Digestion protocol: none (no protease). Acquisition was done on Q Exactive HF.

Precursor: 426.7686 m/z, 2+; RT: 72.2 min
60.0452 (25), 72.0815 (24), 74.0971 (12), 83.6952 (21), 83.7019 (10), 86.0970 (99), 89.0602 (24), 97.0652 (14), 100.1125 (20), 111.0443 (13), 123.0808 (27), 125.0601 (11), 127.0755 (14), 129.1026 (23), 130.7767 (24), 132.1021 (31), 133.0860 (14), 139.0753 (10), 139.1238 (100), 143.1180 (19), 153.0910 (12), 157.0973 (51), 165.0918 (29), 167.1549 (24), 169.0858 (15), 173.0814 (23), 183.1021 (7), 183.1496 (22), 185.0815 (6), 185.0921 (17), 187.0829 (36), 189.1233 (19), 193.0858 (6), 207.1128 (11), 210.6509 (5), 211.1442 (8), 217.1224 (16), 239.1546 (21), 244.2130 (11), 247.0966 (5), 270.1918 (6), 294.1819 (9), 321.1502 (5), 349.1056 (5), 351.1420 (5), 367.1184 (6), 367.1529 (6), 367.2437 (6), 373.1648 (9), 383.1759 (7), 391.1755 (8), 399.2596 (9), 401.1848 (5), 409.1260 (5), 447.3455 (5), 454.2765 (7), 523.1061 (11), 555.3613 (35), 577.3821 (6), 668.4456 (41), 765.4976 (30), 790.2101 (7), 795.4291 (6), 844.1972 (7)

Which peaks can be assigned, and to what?
y1+ +L at 132.1021, y2+ +G at 189.1233, y4+ +PL at 399.2596, y5+ +R at 555.3613, y6+ +I at 668.4456, y7+ +P at 765.4976, b2+ +SP at 185.0921, b4+ +IR at 454.2765, a1+ at 60.0452, a2+ at 157.0973, PIR internal at 367.2437, PIRPL internal at 577.3821, imm. L/I at 86.0970

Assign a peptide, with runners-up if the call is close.
SPIRPLGL (0.99)

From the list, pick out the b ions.
b2 and b4.

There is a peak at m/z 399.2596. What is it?
The signal at m/z 399.2596 is annotated y4+: the last 4 residues (PLGL), charge 1+.

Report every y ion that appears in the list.
y1, y2, y4, y5, y6 and y7.

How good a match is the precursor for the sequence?
The error is -0.3 ppm, given a calculated m/z of 426.7687.